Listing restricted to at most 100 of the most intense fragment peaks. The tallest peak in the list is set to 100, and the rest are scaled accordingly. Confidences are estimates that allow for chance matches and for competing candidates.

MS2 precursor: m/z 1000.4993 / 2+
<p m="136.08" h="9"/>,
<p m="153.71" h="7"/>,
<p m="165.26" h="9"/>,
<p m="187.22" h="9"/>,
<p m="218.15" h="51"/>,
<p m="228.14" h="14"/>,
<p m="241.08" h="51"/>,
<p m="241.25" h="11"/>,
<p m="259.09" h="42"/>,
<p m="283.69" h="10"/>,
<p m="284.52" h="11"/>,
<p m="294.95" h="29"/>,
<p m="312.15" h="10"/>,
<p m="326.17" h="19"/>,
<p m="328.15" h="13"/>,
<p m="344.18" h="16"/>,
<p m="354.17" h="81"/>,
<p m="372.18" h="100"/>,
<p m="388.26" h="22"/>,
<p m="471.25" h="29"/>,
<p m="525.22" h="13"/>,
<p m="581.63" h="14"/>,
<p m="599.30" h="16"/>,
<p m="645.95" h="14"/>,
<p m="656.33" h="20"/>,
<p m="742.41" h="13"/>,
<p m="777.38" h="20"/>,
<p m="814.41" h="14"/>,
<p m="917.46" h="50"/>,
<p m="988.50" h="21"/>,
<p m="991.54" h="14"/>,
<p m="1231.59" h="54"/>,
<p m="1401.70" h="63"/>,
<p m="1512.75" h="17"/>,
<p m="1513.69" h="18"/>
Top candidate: [Acetyl]-DTLVQGLNEAGDDLEAVAK
Certainty: near certain
Theoretical neutral mass: 1998.9746 Da; Precursor error: +4.7 ppm; Bond coverage: 10 of 18; Protein: eIF5-mimic protein 1 (BZW2, Q9Y6E2); Protein positions: 32-50; Species: Homo sapiens; Observed mass: 1998.984 Da
Explained peaks:
218.15 → y2
228.14 → int(VQ)
241.08 → b2-H2O
259.09 → b2
344.18 → a3
354.17 → b3-H2O
372.18 → b3
388.26 → y4
471.25 → b4
599.30 → b5
656.33 → b6
917.46 → y9
988.50 → y10
1231.59 → y12
1401.70 → y14

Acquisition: The origin of the sample is Homo sapiens. Digestion enzyme: trypsin. The fragmentation method was HCD.